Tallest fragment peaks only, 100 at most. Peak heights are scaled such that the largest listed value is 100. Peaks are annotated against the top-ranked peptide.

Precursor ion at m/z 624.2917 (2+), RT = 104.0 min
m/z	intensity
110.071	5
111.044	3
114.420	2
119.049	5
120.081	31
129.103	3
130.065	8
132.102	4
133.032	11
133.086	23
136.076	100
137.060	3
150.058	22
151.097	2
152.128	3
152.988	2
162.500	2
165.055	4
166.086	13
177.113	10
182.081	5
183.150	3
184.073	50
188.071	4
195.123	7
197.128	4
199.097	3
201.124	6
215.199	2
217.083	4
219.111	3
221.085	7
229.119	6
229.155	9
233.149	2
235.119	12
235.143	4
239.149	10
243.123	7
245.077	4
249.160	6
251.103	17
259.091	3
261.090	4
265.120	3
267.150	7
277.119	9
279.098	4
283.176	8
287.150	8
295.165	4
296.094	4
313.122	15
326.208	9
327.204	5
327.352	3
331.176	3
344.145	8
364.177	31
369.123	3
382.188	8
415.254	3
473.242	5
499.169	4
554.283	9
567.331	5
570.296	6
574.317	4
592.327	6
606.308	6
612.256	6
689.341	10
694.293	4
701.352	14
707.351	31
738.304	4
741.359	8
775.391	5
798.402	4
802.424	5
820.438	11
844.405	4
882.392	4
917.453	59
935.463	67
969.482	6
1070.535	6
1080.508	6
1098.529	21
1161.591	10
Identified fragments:
150.058: y1
313.122: y2
235.119: b2
382.188: b3
592.327: b5
707.351: b6
820.438: b7
935.463: b8
1098.529: b9
364.177: b3-H2O
574.317: b5-H2O
689.341: b6-H2O
802.424: b7-H2O
917.453: b8-H2O
1080.508: b9-H2O
1070.535: a9
201.124: internal ID-CO
229.119: internal ID
251.103: internal DY-CO
279.098: internal DY
344.145: internal DID
473.242: internal FPID
554.283: internal PIDID
570.296: internal PFPID
110.071: immonium H
120.081: immonium F
136.076: immonium Y
ID: HPFPIDIDYM (0.99)
PTMs: none; Formula: C59H82N12O16S; Monoisotopic mass: 1246.5692 Da; Bond coverage: 7 of 9; Organism: Homo sapiens; Neutral mass: 1246.569 Da

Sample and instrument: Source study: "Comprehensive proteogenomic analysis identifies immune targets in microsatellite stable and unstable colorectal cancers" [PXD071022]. Species: Homo sapiens. Sample conditions: material: primary tumor tissue (large intestine); clinical group: colorectal adenocarcinoma; extract: HLA class I peptides (W6/32 immunoprecipitation). There was no protease digestion in this experiment. The mass spectrometer was Orbitrap Ascend.